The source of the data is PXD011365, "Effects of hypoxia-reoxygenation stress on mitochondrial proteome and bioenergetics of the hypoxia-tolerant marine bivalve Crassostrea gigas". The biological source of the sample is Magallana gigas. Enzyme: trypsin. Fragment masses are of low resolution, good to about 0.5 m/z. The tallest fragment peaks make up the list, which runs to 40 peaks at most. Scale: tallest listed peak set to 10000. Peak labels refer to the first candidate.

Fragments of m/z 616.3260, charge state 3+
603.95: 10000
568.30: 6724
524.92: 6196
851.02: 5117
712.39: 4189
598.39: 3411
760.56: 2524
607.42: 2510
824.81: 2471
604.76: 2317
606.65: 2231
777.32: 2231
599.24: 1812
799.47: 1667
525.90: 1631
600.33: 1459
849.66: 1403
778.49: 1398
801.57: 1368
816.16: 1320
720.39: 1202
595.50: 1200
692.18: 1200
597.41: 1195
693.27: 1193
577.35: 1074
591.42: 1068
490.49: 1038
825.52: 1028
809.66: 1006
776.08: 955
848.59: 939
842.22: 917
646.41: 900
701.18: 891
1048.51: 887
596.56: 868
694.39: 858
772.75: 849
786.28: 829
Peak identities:
- y9++, 524.92
- y10++, 568.30
- b7+, 712.39
- y14++, 760.56
- b8+, 799.47
- b15++, 801.57
- y15++, 824.81
- b16++, 851.02
- y9+, 1048.51
ID: VVEN(+0.98)GVISPFC(+57.02)DLLGVK (0.85); else something unlisted (0.15)
Error: +0.8 ppm
Share of listed intensity explained: 38%
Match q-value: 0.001
Order taken from the database: N4-I7, P9-G15